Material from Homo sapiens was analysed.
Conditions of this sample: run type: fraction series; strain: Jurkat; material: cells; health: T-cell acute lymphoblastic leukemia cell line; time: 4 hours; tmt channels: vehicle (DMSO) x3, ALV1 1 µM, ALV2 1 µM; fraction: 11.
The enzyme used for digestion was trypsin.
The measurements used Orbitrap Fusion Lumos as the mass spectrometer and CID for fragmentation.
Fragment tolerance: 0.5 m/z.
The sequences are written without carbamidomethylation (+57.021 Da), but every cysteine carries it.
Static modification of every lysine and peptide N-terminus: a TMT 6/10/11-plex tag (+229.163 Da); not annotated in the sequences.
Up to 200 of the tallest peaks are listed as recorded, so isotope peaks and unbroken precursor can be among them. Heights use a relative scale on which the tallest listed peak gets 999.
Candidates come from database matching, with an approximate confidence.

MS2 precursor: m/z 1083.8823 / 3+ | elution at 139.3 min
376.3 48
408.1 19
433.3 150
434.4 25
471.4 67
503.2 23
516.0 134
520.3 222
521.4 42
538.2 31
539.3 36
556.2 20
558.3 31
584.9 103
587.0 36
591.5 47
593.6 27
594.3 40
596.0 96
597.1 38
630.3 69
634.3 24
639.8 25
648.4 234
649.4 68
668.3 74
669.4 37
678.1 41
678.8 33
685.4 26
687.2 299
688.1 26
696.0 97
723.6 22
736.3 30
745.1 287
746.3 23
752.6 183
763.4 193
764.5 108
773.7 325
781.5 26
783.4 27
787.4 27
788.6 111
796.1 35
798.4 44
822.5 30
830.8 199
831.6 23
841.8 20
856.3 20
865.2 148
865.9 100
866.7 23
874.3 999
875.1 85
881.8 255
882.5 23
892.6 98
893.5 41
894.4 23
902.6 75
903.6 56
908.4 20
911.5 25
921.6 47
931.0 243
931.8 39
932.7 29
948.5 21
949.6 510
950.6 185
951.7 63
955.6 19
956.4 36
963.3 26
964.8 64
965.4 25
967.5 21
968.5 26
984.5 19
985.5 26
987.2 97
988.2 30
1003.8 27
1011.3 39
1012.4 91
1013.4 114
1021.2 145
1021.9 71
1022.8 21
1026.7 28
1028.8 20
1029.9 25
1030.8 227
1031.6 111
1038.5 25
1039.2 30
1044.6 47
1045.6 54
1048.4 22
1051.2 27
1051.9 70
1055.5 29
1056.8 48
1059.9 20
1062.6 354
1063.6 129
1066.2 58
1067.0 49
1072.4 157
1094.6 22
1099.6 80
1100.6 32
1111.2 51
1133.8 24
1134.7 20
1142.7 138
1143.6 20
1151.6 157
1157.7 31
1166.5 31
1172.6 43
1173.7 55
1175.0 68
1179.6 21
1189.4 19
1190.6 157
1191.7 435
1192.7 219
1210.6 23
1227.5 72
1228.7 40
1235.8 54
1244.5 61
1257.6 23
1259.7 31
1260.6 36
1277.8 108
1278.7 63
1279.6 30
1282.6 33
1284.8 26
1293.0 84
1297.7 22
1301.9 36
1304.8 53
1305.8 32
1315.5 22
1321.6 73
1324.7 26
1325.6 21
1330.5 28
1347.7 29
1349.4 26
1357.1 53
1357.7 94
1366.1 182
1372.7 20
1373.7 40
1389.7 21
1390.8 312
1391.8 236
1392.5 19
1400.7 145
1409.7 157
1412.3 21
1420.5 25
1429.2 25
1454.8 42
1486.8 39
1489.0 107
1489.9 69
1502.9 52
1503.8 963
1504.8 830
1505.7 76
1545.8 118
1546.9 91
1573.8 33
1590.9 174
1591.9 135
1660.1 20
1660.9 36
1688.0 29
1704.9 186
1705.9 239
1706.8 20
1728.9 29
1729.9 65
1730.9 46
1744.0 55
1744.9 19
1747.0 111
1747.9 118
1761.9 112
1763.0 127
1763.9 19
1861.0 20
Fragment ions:
mz,ion
376.3,y1
433.3,y2
520.3,y3
591.5,y4
648.4,y5
763.4,y6
892.6,y7
949.6,y8
1062.6,y9
1191.7,y10
1304.8,y11
1391.8,y12
1489.0,y13
745.1,y13^2
1545.8,y14
773.7,y14^2
830.8,y15^2
1747.0,y16
874.3,y16^2
987.2,y18^2
1030.8,y19^2
471.4,b2
558.3,b3
788.6,b5
902.6,b6
516.0,b7^2
1190.6,b8
596.0,b8^2
1390.8,b10
1503.8,b11
752.6,b11^2
1590.9,b12
1704.9,b13
1761.9,b14
881.8,b14^2
1151.6,b19^2
1366.1,b24^2
1044.6,y9-H2O
1045.6,y9-NH3
865.2,y16-H2O^2
1172.6,b8-H2O
1260.6,b9-NH3
1486.8,b11-NH3
1021.2,b17-H2O^2
434.4,y2 13C
521.4,y3 13C
649.4,y5 13C
764.5,y6 13C
893.5,y7 13C
903.6,b6 13C
950.6,y8 13C
1063.6,y9 13C
1192.7,y10 13C
1305.8,y11 13C
1489.9,y13 13C
1504.8,b11 13C
1546.9,y14 13C
1591.9,b12 13C
1705.9,b13 13C
1747.9,y16 13C
1763.0,b14 13C
Leading candidate: IQSETNQCSLISNGPSLELGEN[+0.9840]GASGK (confidence 0.98)
Modifications: deamidation on N22 | Molecular formula: C129[13C]8H227N35[15N]2O51S | Error: +0.4 ppm | Bond coverage: 24 of 26 | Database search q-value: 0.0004 | Taxon: Homo sapiens